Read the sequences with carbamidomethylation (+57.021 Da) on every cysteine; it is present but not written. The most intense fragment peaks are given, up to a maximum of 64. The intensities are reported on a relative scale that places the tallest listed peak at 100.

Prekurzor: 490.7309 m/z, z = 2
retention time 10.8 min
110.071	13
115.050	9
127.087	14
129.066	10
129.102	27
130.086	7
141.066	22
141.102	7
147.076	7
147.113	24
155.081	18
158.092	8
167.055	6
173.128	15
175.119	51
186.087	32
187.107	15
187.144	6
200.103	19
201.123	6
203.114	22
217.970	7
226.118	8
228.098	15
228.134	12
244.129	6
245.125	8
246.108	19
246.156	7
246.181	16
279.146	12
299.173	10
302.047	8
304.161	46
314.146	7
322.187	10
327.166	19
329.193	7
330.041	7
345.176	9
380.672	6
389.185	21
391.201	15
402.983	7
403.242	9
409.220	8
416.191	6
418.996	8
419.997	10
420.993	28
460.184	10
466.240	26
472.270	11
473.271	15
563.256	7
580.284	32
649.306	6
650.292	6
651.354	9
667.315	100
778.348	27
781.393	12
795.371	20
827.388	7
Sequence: GGAQSNGSFR (very high, 99%)
Molecular formula: C39H61N15O15; Calculated mass: 979.4472 Da; Error: +0.1 ppm; Share of listed intensity explained: 38%; Bond coverage: 8 of 9; Source protein: Uncharacterized protein (A0A0F7SPW2); Protein positions: 92-101; Precursor neutral mass: 979.447 Da; Residues the ladder does not order: none
Matched peaks: 175.119 y1 | 322.187 y2 | 409.220 y3 | 466.240 y4 | 580.284 y5 | 667.315 y6 | 795.371 y7 | 115.050 b2 | 186.087 b3 | 314.146 b4 | 563.256 y5-NH3 | 649.306 y6-H2O | 650.292 y6-NH3 | 778.348 y7-NH3 | 389.185 y7-H2O²⁺ | 158.092 a3

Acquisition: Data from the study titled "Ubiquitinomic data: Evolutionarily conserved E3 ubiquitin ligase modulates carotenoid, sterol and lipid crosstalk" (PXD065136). This sample is of Phaffia rhodozyma origin. Sample conditions: strain: CBS 6938; material: cells; time: 12 h culture; extract: K-ε-GG ubiquitin remnant peptide enrichment. Protease: trypsin. The instrument was Q Exactive HF-X, and the fragmentation method was HCD.